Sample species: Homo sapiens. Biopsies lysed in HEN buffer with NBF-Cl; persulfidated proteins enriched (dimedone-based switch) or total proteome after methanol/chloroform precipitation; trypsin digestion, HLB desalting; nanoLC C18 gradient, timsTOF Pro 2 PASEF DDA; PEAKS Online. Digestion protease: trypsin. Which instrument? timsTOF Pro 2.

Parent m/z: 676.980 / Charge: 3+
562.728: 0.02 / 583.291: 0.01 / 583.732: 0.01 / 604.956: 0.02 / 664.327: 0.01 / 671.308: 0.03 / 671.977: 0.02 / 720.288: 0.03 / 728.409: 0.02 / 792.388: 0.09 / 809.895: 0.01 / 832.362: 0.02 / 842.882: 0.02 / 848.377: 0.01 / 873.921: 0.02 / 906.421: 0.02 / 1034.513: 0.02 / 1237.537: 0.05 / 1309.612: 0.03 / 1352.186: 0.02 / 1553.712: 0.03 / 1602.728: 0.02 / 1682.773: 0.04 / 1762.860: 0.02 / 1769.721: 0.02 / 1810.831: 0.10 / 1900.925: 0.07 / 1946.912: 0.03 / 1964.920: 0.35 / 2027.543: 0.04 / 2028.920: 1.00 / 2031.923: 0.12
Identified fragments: {"y5": 664.33, "y6": 792.39, "y8": 1034.51, "b9^2": 562.73, "b10": 1237.54, "b14": 1769.72, "prec-NH3^3": 671.31, "prec": 2028.92}
Candidate sequences:
1. AMKDEEKM(diox)ELQEM(ox)QLK (0.15)
2. AM(diox)KDEEKMELQEM(ox)QLK (0.10)
3. AM(diox)KDEEKMEIQEM(ox)QLK (0.10)
4. something else (0.65)
Observed mass: 2027.918 Da